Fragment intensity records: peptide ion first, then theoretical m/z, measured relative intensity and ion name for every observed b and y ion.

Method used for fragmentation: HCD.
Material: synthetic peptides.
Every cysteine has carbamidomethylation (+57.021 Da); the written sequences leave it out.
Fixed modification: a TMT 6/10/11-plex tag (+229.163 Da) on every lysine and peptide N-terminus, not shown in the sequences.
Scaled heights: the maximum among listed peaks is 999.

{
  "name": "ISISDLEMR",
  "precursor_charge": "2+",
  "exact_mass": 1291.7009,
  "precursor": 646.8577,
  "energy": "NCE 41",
  "masses": [175.119, 306.159, 343.254, 430.286, 435.202, 543.370, 548.286, 630.402, 663.313, 745.429, 750.345, 858.513, 863.429, 950.461, 987.556],
  "heights": [679, 879, 370, 310, 40, 130, 659, 90, 30, 999, 70, 170, 40, 260, 220],
  "annotation": ["y1", "y2", "b1", "b2", "y3", "b3", "y4", "b4", "y5", "b5", "y6", "b6", "y7", "y8", "b7"]
}

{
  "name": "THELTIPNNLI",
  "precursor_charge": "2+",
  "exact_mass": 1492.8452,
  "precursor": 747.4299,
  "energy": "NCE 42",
  "masses": [132.102, 245.186, 331.218, 406.229, 468.277, 570.325, 597.319, 683.409, 710.403, 784.456, 811.451, 897.540, 924.535],
  "heights": [40, 70, 300, 190, 529, 150, 999, 100, 549, 160, 579, 120, 100],
  "annotation": ["y1", "y2", "b1", "b5^2", "b2", "y5", "b3", "y6", "b4", "y7", "b5", "y8", "b6"]
}

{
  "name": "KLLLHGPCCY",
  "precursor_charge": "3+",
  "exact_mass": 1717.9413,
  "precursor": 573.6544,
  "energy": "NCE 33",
  "masses": [182.081, 294.218, 342.112, 350.760, 407.302, 463.844, 502.142, 532.373, 560.884, 587.428, 599.195, 609.410, 656.217, 689.426, 700.512, 769.441, 793.276, 813.596, 926.680, 1063.739],
  "heights": [90, 50, 320, 80, 350, 769, 60, 999, 969, 20, 150, 50, 180, 230, 30, 20, 30, 80, 140, 30],
  "annotation": ["y1", "b1^2", "y2", "b2^2", "b3^2", "b4^2", "y3", "b5^2", "b6^2", "b1", "y4", "b7^2", "y5", "b8^2", "b2", "b9^2", "y6", "b3", "b4", "b5"]
}

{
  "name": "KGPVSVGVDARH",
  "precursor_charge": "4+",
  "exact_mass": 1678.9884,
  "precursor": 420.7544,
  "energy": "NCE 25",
  "masses": [156.077, 192.111, 249.625, 299.159, 312.178, 322.728, 327.670, 377.204, 383.215, 464.305, 498.242, 508.980, 513.839, 542.350, 591.884, 597.310, 649.398, 654.332, 753.400, 840.432],
  "heights": [50, 110, 90, 90, 20, 90, 200, 30, 170, 999, 589, 120, 270, 979, 70, 80, 100, 360, 20, 10],
  "annotation": ["y1", "y3^2", "y4^2", "y5^2", "y2", "b2^2", "y6^2", "y7^2", "y3", "b5^2", "y4", "b11^3", "b6^2", "b7^2", "b8^2", "y5", "b9^2", "y6", "y7", "y8"]
}

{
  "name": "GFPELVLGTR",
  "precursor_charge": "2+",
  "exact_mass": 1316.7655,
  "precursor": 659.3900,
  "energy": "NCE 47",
  "masses": [175.119, 276.167, 287.192, 333.188, 434.260, 446.272, 516.298, 531.313, 545.341, 658.425, 660.355, 773.440, 787.467, 872.508, 884.520, 1031.588],
  "heights": [639, 160, 669, 120, 649, 130, 30, 50, 70, 200, 999, 450, 50, 100, 180, 30],
  "annotation": ["y1", "y2", "b1", "y3", "b2", "y4", "y9^2", "b3", "y5", "y6", "b4", "b5", "y7", "b6", "y8", "y9"]
}

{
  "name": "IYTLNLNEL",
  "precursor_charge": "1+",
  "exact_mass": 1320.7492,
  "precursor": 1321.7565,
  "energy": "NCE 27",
  "masses": [343.254, 506.318, 602.314, 607.365, 720.449, 816.446, 834.492, 947.576, 979.509, 1061.619, 1190.662],
  "heights": [350, 410, 30, 549, 779, 30, 929, 999, 100, 470, 829],
  "annotation": ["b1", "b2", "y5", "b3", "b4", "y7", "b5", "b6", "y8", "b7", "b8"]
}

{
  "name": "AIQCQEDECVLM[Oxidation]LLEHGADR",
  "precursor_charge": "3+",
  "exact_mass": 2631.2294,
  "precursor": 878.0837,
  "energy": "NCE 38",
  "masses": [175.119, 278.135, 301.207, 361.183, 399.199, 414.291, 418.204, 455.741, 529.258, 542.350, 555.263, 684.306, 702.381, 797.390, 830.439, 910.474, 959.482, 1057.510, 1074.509, 1170.594, 1203.551, 1363.582, 1462.650],
  "heights": [440, 110, 200, 50, 50, 500, 370, 40, 70, 999, 649, 460, 380, 539, 430, 420, 450, 130, 320, 120, 270, 160, 50],
  "annotation": ["y1", "y5^2", "b1", "y3", "y7^2", "b2", "y4", "y8^2", "y9^2", "b3", "y5", "y6", "b4", "y7", "b5", "y8", "b6", "y9", "b7", "y10", "b8", "b9", "b10"]
}

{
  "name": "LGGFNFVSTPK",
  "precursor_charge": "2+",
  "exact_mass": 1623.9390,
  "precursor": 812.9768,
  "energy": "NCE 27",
  "masses": [343.254, 376.276, 400.276, 457.297, 473.328, 574.376, 604.366, 661.408, 718.409, 760.477, 865.477, 907.545, 964.545, 1021.588, 1051.577, 1152.625, 1225.678, 1282.699],
  "heights": [340, 60, 80, 80, 999, 180, 120, 390, 120, 150, 240, 80, 230, 90, 130, 230, 30, 120],
  "annotation": ["b1", "y1", "b2", "b3", "y2", "y3", "b4", "y4", "b5", "y5", "b6", "y6", "b7", "y7", "b8", "b9", "y9", "y10"]
}

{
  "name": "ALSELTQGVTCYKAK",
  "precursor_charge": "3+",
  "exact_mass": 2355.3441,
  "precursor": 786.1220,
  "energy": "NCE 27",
  "masses": [301.207, 376.276, 402.789, 414.291, 447.313, 484.321, 501.323, 564.336, 614.860, 630.366, 664.394, 692.905, 743.450, 756.934, 804.571, 807.458, 844.498, 864.000, 928.521, 955.526, 967.634, 972.037, 972.556, 991.045, 1028.579, 1029.578, 1127.665, 1128.646, 1228.712],
  "heights": [689, 739, 190, 589, 719, 200, 240, 480, 999, 490, 270, 729, 460, 400, 230, 539, 260, 390, 210, 599, 150, 689, 599, 330, 529, 330, 160, 240, 240],
  "annotation": ["b1", "y1", "y3^2", "b2", "y2", "y4^2", "b3", "y5^2", "y6^2", "b4", "y7^2", "y8^2", "b5", "y9^2", "y3", "y10^2", "b6", "y11^2", "y12^2", "b13^2", "y4", "y13^2", "b7", "b14^2", "y14^2", "b8", "y5", "b9", "y6"]
}

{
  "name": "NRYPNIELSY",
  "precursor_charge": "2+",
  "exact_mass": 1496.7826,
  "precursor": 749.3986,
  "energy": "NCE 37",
  "masses": [182.081, 269.113, 344.213, 437.740, 494.282, 500.314, 558.804, 615.346, 658.862, 663.378, 760.430, 874.473, 987.557, 1116.600, 1154.584, 1229.684],
  "heights": [150, 160, 30, 310, 140, 80, 999, 190, 90, 40, 10, 160, 50, 300, 10, 30],
  "annotation": ["y1", "y2", "b1", "b5^2", "b6^2", "b2", "b7^2", "b8^2", "b9^2", "b3", "b4", "b5", "b6", "b7", "y9", "b8"]
}